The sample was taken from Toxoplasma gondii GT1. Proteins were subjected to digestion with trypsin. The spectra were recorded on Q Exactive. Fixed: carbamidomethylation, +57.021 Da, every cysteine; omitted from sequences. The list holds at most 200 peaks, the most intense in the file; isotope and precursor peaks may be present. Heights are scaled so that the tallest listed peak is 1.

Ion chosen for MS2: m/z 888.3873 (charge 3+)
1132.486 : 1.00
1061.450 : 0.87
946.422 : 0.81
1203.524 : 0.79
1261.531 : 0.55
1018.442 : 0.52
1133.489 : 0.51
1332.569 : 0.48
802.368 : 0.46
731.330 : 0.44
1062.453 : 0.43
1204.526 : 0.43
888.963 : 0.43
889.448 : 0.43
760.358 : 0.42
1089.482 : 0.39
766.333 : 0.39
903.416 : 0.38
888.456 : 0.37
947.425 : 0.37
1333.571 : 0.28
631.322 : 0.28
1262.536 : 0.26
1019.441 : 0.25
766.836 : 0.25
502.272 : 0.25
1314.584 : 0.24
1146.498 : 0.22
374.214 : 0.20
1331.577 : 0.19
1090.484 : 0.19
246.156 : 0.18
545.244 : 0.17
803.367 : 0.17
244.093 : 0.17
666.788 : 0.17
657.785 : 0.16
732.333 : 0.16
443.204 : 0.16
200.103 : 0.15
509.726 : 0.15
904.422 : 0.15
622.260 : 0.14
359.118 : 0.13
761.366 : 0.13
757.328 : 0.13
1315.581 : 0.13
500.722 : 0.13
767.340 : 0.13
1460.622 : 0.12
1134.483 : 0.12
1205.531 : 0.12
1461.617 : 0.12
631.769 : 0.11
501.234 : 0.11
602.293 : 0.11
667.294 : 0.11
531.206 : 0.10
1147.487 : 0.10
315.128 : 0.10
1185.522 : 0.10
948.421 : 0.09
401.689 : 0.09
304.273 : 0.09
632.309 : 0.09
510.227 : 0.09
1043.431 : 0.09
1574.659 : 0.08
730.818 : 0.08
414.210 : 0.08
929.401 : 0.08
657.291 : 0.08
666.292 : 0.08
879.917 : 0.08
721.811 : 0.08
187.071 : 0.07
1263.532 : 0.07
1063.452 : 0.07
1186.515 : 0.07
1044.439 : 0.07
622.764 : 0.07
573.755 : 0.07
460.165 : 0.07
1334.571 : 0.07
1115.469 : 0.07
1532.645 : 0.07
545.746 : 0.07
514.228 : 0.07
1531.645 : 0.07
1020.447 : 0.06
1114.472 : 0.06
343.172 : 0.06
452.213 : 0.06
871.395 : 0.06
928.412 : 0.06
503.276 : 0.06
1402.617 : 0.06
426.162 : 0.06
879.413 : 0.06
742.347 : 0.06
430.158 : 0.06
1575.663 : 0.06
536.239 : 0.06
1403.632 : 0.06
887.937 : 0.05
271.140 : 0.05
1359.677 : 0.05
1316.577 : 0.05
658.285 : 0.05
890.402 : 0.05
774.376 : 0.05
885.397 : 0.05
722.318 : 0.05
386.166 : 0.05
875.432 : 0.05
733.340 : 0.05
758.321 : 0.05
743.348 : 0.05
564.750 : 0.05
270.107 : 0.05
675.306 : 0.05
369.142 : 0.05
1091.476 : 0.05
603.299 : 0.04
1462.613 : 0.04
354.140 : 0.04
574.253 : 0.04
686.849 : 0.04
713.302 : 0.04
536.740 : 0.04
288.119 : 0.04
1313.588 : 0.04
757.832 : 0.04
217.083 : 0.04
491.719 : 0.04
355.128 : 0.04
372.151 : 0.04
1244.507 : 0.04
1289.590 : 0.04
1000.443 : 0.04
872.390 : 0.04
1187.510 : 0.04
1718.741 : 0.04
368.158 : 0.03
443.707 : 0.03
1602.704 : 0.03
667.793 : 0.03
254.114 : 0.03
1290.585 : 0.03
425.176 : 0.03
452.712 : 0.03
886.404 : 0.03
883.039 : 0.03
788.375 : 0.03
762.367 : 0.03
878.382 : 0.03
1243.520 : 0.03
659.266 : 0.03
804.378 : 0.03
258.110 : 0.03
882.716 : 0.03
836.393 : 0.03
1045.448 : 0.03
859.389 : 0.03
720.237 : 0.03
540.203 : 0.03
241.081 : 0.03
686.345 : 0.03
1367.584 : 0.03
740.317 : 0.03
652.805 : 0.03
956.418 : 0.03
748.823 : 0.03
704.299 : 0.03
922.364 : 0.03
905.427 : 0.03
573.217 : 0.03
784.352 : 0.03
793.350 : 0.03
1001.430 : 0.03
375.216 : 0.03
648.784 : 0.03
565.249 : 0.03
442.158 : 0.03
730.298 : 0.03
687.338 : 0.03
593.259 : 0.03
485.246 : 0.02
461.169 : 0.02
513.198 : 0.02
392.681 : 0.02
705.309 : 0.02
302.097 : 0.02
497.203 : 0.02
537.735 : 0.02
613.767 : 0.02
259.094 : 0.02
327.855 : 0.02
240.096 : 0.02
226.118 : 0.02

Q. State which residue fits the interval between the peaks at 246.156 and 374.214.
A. The two peaks differ by 128.058; this matches glutamine (Q), residue mass 128.059.

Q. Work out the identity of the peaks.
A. 246.156 [y2] | 374.214 [y3] | 502.272 [y4] | 631.322 [y5] | 760.358 [y6] | 946.422 [y8] | 1061.450 [y9] | 1132.486 [y10] | 1203.524 [y11] | 1331.577 [y12] | 666.292 [y12++] | 1402.617 [y13] | 1574.659 [y15] | 343.172 [b3] | 414.210 [b4] | 602.293 [b6] | 731.330 [b7] | 802.368 [b8] | 401.689 [b8++] | 903.416 [b9] | 452.213 [b9++] | 1018.442 [b10] | 509.726 [b10++] | 1089.482 [b11] | 545.244 [b11++] | 1146.498 [b12] | 573.755 [b12++] | 1261.531 [b13] | 1332.569 [b14] | 666.788 [b14++] | 1460.622 [b15] | 730.818 [b15++] | 1531.645 [b16] | 766.333 [b16++] | 1602.704 [b17] | 485.246 [y4-NH3] | 742.347 [y6-H2O] | 871.395 [y7-H2O] | 928.412 [y8-H2O] | 929.401 [y8-NH3] | 1043.431 [y9-H2O] | 1114.472 [y10-H2O] | 1115.469 [y10-NH3] | 1185.522 [y11-H2O] | 593.259 [y11-H2O++] | 657.291 [y12-H2O++] | 784.352 [b8-H2O] | 392.681 [b8-H2O++] | 885.397 [b9-H2O] | 443.204 [b9-H2O++] | 1000.443 [b10-H2O] | 500.722 [b10-H2O++] | 536.239 [b11-H2O++] | 564.750 [b12-H2O++] | 1243.520 [b13-H2O] | 1244.507 [b13-NH3] | 622.260 [b13-H2O++] | 657.785 [b14-H2O++] | 721.811 [b15-H2O++] | 757.328 [b16-H2O++] | 774.376 [a8] | 882.716 [p-NH3+++] | 187.071 [int(GE)] | 200.103 [int(AQ)] | 217.083 [int(TD)] | 240.096 [int(EQ-H2O)] | 241.081 [int(EE-H2O)] | 244.093 [int(DAG)] | 258.110 [int(EQ)] | 259.094 [int(EE)] | 270.107 [int(EAS-H2O)] | 271.140 [int(AQA)] | 288.119 [int(EAS)] | 302.097 [int(DGE)] | 315.128 [int(DAQ)] | 359.118 [int(DAGD)] | 368.158 [int(EQQ-H2O)] | 372.151 [int(GDAQ)] | 386.166 [int(EQQ)] | 375.216 [y3 isotope] | 443.707 [b9-H2O++ isotope] | 452.712 [b9++ isotope] | 503.276 [y4 isotope] | 510.227 [b10++ isotope] | 536.740 [b11-H2O++ isotope] | 545.746 [b11++ isotope] | 565.249 [b12-H2O++ isotope] | 574.253 [b12++ isotope] | 603.299 [b6 isotope] | 622.764 [b13-H2O++ isotope] | 658.285 [b14-H2O++ isotope] | 667.294 [b14++ isotope] | 667.793 [b14++ 2nd isotope] | 722.318 [b15-H2O++ isotope] | 732.333 [b7 isotope] | 733.340 [b7 2nd isotope] | 743.348 [y6-H2O isotope] | 757.832 [b16-H2O++ isotope] | 761.366 [y6 isotope] | 762.367 [y6 2nd isotope] | 766.836 [b16++ isotope] | 767.340 [b16++ 2nd isotope] | 803.367 [b8 isotope] | 804.378 [b8 2nd isotope] | 886.404 [b9-H2O isotope] | 904.422 [b9 isotope] | 905.427 [b9 2nd isotope] | 947.425 [y8 isotope] | 948.421 [y8 2nd isotope] | 1019.441 [b10 isotope] | 1020.447 [b10 2nd isotope] | 1044.439 [y9-H2O isotope] | 1045.448 [y9-H2O 2nd isotope] | 1062.453 [y9 isotope] | 1063.452 [y9 2nd isotope] | 1090.484 [b11 isotope] | 1133.489 [y10 isotope] | 1134.483 [y10 2nd isotope] | 1204.526 [y11 isotope] | 1205.531 [y11 2nd isotope] | 1262.536 [b13 isotope] | 1263.532 [b13 2nd isotope] | 1333.571 [b14 isotope] | 1334.571 [b14 2nd isotope] | 1403.632 [y13 isotope] | 1461.617 [b15 isotope] | 1462.613 [b15 2nd isotope] | 1532.645 [b16 isotope] | 1575.663 [y15 isotope]

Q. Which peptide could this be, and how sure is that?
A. RGEASTEATDAGDAQAADGEEEQQAR
Chance of being right: 99%
Close rivals: none found

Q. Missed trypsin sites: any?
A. 1: after R1.

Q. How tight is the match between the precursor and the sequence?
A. That is an error of +2.3 ppm, since the calculated m/z is 888.3852.

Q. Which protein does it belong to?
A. Putative Superkiller viralicidic activity 2 family 2 (TGGT1_213770, S7UNI4), residues 178 to 203.